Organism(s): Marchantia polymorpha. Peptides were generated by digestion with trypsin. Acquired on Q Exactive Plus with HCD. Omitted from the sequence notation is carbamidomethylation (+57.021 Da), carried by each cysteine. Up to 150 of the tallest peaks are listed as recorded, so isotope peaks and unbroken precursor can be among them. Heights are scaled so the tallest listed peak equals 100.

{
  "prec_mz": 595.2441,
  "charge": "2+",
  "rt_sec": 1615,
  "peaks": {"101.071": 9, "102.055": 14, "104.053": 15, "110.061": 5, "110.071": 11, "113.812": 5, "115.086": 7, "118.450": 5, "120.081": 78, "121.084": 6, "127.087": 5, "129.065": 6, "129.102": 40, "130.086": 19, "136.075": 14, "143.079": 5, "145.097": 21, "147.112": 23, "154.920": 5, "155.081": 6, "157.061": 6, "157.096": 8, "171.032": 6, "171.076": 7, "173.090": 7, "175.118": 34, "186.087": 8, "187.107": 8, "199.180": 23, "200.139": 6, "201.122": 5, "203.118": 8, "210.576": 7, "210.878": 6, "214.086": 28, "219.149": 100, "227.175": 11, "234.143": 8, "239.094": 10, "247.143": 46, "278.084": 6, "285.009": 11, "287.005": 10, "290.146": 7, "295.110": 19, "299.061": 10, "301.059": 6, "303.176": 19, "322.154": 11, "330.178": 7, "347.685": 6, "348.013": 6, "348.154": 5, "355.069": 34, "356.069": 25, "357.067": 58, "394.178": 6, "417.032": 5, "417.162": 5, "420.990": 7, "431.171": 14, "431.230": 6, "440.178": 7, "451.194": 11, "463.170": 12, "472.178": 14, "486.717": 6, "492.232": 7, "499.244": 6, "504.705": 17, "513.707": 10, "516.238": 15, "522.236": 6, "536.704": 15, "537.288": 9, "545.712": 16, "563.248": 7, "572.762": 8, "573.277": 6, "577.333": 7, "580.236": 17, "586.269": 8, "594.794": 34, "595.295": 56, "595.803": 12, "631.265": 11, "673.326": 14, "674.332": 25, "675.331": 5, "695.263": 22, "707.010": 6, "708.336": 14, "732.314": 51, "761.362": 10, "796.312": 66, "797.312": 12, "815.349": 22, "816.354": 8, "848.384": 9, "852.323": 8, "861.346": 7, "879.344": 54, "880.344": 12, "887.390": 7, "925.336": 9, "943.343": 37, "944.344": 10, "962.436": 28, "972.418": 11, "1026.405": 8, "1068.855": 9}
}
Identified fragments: 102.06 (Imm-E), 104.05 (Imm-M), 120.08 (Imm-F), 121.08 (Imm-F M+1), 175.12 (y1+), 219.15 (a2+), 247.14 (b2+), 322.15 (y2+), 330.18 (b3-CH4SO+), 394.18 (b3+), 431.23 (b4-CH4SO+), 440.18 (y7-CH4SO++), 451.19 (y3+), 463.17 (y7-H2O++), 472.18 (y7++), 516.24 (y4-CH4SO+), 536.70 (y8-H2O++), 545.71 (y8++), 563.25 (precursor-CH4SO++), 580.24 (y4+), 631.27 (y5-CH4SO+), 695.26 (y5+), 732.31 (y6-CH4SO+), 796.31 (y6+), 797.31 (y6+ M+1), 879.34 (y7-CH4SO+), 880.34 (y7-CH4SO+ M+1), 925.34 (y7-H2O+), 943.34 (y7+), 944.34 (y7+ M+1)
Top hit: VFM[Oxidation]TDEEM[Oxidation]R
Posterior probability: 99%
Modifications: oxidation on M3 and oxidation on M8
Calculated mass: 1188.4791 Da
Cleavages seen: 8 of 8
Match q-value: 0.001
Precursor neutral mass: 1188.474 Da